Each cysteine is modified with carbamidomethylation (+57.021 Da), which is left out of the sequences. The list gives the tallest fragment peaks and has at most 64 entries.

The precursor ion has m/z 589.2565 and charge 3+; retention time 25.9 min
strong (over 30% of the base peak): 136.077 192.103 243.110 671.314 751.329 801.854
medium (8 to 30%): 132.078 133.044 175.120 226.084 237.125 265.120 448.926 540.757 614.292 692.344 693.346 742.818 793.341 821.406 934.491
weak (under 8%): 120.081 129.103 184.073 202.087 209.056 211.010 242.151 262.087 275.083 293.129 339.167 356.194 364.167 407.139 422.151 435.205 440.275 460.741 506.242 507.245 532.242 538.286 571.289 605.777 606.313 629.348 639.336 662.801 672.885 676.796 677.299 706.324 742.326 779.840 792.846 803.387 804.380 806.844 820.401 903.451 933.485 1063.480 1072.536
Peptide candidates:
  YTCNFCTYTSHRR - 99%
Modified residues: only the fixed ones | Molecular formula: C74H108N24O23S2 | Calculated mass: 1764.7461 Da | Precursor error: +0.9 ppm | Matched intensity: 60% | Backbone bonds with an ion: 7 of 12 | Species: Trichoplusia ni
Fragment assignments: 175.120 (y1), 460.741 (y7^2+), 540.757 (y8^2+), 614.292 (y9^2+), 671.314 (y10^2+), 751.329 (y11^2+), 801.854 (y12^2+), 265.120 (b2), 538.286 (y4-17), 639.336 (y5-17), 903.451 (y7-17), 1063.480 (y8-17), 532.242 (y8-17^2+), 605.777 (y9-17^2+), 662.801 (y10-17^2+), 742.326 (y11-18^2+), 742.818 (y11-17^2+), 792.846 (y12-18^2+), 793.341 (y12-17^2+), 407.139 (b3-18), 237.125 (a2), 262.087 (internal TC), 275.083 (internal CN), 422.151 (internal CNF), 120.081 (immonium F), 133.044 (immonium C(cam)), 136.077 (immonium Y)

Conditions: The sample comes from Trichoplusia ni. Experimental condition: strain: High Five cells; material: purified recombinant human UBR4/KCMF1/CALM1 complex with copurified insect proteins; extract: HisTrap affinity and size-exclusion purification. The proteins underwent trypsin digestion. Acquired on Orbitrap Exploris 480 with HCD.